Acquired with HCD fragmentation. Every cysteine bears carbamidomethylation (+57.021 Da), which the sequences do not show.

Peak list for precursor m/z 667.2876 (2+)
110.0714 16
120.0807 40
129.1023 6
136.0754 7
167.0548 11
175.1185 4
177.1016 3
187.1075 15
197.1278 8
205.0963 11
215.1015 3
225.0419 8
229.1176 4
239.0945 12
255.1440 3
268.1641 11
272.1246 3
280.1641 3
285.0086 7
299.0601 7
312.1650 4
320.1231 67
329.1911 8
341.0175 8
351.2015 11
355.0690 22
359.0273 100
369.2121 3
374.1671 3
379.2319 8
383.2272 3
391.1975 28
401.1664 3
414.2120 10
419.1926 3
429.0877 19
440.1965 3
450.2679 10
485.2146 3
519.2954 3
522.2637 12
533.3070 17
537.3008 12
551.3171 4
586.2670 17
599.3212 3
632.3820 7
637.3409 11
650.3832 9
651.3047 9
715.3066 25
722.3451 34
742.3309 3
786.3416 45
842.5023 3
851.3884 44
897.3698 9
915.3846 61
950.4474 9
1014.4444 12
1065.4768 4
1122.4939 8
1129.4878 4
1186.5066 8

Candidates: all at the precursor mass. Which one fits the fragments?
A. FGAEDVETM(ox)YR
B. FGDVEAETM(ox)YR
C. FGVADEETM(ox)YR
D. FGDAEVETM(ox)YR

Candidate B, FGDVEAETM(ox)YR. Ion matches (b and y): 7 for A, 12 for B, 7 for C and 9 for D.

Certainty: confident, 99%
Interpreted peaks:
175.1185	y1
485.2146	y3
586.2670	y4
715.3066	y5
786.3416	y6
915.3846	y7
1014.4444	y8
1129.4878	y9
1186.5066	y10
205.0963	b2
320.1231	b3
419.1926	b4
522.2637	y4-CH4SO
651.3047	y5-CH4SO
722.3451	y6-CH4SO
851.3884	y7-CH4SO
897.3698	y7-H2O
1065.4768	y9-CH4SO
177.1016	a2
391.1975	a4
272.1246	GDV internal
401.1664	GDVE internal
120.0807	imm F
136.0754	imm Y